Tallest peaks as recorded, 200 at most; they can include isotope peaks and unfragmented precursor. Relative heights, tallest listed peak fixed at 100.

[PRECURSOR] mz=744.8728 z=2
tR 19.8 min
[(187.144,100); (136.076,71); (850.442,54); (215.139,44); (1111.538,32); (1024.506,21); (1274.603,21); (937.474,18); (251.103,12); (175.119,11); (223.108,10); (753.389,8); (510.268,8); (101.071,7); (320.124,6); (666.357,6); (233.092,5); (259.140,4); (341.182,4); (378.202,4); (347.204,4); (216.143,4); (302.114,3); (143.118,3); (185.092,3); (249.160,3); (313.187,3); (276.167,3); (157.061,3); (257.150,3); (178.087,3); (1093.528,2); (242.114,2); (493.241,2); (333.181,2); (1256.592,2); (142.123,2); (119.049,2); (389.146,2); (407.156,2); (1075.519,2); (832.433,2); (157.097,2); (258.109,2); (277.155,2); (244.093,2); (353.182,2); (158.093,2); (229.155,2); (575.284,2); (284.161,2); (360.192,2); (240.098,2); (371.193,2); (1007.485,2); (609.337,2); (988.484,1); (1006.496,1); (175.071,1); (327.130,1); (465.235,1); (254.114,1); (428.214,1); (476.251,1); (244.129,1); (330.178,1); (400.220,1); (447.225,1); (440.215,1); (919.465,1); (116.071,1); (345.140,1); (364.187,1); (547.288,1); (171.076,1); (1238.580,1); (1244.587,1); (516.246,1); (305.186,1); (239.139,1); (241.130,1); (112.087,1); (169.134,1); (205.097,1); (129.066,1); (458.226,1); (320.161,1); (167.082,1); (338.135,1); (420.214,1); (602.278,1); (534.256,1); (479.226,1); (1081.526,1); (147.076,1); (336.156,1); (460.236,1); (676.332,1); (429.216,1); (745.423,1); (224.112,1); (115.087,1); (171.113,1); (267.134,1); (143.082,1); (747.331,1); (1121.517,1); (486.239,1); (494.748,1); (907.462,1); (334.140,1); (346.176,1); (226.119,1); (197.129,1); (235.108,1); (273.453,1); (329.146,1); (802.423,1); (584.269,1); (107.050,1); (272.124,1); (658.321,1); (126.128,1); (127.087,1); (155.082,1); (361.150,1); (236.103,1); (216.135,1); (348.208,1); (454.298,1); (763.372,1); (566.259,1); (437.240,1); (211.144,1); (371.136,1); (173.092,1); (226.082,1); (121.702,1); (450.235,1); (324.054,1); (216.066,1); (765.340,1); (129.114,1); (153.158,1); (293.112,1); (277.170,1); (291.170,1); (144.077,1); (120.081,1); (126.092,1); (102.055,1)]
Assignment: TLYSSSPSGVYATR (confidence 0.99)
Formula: C65H101N17O23 | Calculated mass: 1487.7256 Da | Precursor mass error: +3.6 ppm | Backbone bonds with an ion: 12 of 13 | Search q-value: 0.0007 | Measured neutral mass: 1487.731 Da | Order not shown by the fragments: T1-L2
Ion assignments: 187.14 is a2, 136.08 is imm. Y, 850.44 is y8, 215.14 is b2, 1111.54 is y11, 1024.51 is y10, 1274.60 is y12, 937.47 is y9, 251.10 is internal YS, 175.12 is y1, 223.11 is internal YS-CO, 753.39 is y7, 510.27 is y4, 320.12 is internal YSS-H2O, 666.36 is y6, 233.09 is internal YS-H2O, 259.14 is y2-NH3, 341.18 is internal PSGV, 378.20 is b3, 347.20 is y3, 216.14 is b2 isotope, 185.09 is internal SP, 249.16 is internal LY-CO, 276.17 is y2, 157.06 is internal SS-H2O, 1093.53 is y11-H2O, 242.11 is internal PSG, 493.24 is y4-NH3, 1256.59 is y12-H2O, 832.43 is y8-H2O, 157.10 is internal GV, 277.16 is internal LY, 158.09 is y1-NH3, 575.28 is internal PSGVYA, 360.19 is b3-H2O, 1007.49 is y10-NH3, 609.34 is y5, 1006.50 is y10-H2O, 175.07 is internal SS, 465.24 is b4, 254.11 is internal SSP-H2O, 244.13 is internal SGV, 330.18 is y3-NH3, 447.23 is b4-H2O, 919.47 is y9-H2O, 364.19 is internal LYS, 112.09 is imm. R-NH3, 320.16 is internal GVY, 167.08 is internal SP-H2O, 338.14 is internal YSS, 534.26 is b5-H2O, 147.08 is internal SS-CO, 336.16 is internal YAT, 460.24 is y9-H2O++, 224.11 is internal YS-CO isotope, 346.18 is internal LYS-H2O, 226.12 is internal SGV-H2O, 197.13 is b2-H2O, 235.11 is internal YA, 329.15 is internal SPSG, 272.12 is internal SSP, 155.08 is internal AT-H2O, 348.21 is y3 isotope, 437.24 is a4, 173.09 is internal AT, 129.11 is imm. R, 277.17 is y2 isotope

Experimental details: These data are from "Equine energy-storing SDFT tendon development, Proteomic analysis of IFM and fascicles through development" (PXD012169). The sample is from Equus caballus. Sample details: material: superficial digital flexor tendon interfascicular matrix; time: 1-2 years. Digestion protease: trypsin. What were the spectra measured on? Q Exactive.